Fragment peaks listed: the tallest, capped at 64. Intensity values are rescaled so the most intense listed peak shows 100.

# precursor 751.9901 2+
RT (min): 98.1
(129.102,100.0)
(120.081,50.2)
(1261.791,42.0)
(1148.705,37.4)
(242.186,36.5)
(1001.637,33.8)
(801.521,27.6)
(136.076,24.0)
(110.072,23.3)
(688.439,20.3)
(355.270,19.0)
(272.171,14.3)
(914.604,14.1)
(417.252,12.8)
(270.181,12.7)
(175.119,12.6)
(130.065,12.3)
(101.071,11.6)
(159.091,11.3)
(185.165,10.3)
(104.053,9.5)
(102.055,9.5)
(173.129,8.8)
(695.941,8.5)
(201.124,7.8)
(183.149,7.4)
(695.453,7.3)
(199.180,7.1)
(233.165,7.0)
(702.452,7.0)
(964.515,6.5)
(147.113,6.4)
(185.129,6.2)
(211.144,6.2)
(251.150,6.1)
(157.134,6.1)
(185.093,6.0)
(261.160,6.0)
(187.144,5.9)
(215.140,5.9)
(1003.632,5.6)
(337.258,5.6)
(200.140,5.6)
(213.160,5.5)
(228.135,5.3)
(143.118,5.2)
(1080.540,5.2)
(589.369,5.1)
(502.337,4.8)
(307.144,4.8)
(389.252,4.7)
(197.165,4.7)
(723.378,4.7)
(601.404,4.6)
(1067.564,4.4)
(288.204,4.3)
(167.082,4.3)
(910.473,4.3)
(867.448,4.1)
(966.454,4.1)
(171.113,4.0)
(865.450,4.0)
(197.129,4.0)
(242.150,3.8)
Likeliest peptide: LKLFSILSTVLLR
Estimated confidence: 99%
Not ruled out: none
Modifications: none
Theoretical neutral mass: 1501.9596 Da
Bonds covered: 10 of 12
Source protein: Dynein axonemal assembly factor 5 (DNAAF5, Q86Y56)
Residues: 623-635
Species: Homo sapiens
Order not shown by the fragments: T9-L11
Peak labels: 120.081 -> immonium F, 173.129 -> internal-SI-CO, 175.119 -> y1, 185.165 -> internal-VL-CO, 201.124 -> internal-SI, 213.160 -> internal-VL, 233.165 -> internal-LF-CO, 242.186 -> b2, 261.160 -> internal-LF, 288.204 -> y2, 337.258 -> b3-H2O, 355.270 -> b3, 389.252 -> internal-KLF, 502.337 -> b4, 589.369 -> b5, 601.404 -> y5, 688.439 -> y6, 695.453 -> y12²⁺, 702.452 -> b6, 801.521 -> y7, 914.604 -> y8, 1001.637 -> y9, 1148.705 -> y10, 1261.791 -> y11

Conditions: The sample was sourced from Homo sapiens. Sample details: extract: K-GG peptide immunoprecipitation; dose: 15 mg protein input. Proteolysis: trypsin. The spectra were recorded with HCD fragmentation.